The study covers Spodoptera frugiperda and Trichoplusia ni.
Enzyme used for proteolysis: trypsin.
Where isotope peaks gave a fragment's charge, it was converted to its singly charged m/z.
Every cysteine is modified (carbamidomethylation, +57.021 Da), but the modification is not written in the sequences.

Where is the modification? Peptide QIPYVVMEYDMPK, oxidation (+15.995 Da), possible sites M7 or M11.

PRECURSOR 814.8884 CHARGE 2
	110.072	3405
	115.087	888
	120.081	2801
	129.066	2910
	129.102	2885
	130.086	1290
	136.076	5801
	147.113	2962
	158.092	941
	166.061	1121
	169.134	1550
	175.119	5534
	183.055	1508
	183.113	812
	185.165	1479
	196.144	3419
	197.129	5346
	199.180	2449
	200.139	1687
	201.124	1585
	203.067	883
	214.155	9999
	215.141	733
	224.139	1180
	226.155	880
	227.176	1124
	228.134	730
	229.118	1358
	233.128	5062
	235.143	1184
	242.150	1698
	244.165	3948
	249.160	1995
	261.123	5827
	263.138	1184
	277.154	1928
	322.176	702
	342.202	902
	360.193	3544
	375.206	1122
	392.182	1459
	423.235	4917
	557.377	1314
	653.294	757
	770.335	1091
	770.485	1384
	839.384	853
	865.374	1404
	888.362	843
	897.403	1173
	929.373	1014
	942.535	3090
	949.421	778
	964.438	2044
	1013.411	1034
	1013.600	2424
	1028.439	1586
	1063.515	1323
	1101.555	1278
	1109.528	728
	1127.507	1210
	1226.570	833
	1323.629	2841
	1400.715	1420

ion(s): y3 at 375.206 and y5 at 653.294 | fits: M7 | does not fit: M11. QIPYVVM[+15.9949]EYDMPK, with M7 as the site.

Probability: 99%
Interpreted peaks: 129.10: y1-H2O, 130.09: y1-NH3, 136.08: immonium Y, 147.11: y1, 214.16: a2, 224.14: b2-H2O, 226.16: y2-H2O, 242.15: b2, 244.17: y2, 322.18: b3-NH3, 360.19: int PYV, 375.21: y3, 653.29: y5, 865.37: y7-CH4SO, 929.37: y7, 964.44: y8-CH4SO, 1028.44: y8, 1063.52: y9-CH4SO, 1127.51: y9, 1226.57: y10-CH4SO, 1323.63: y11-CH4SO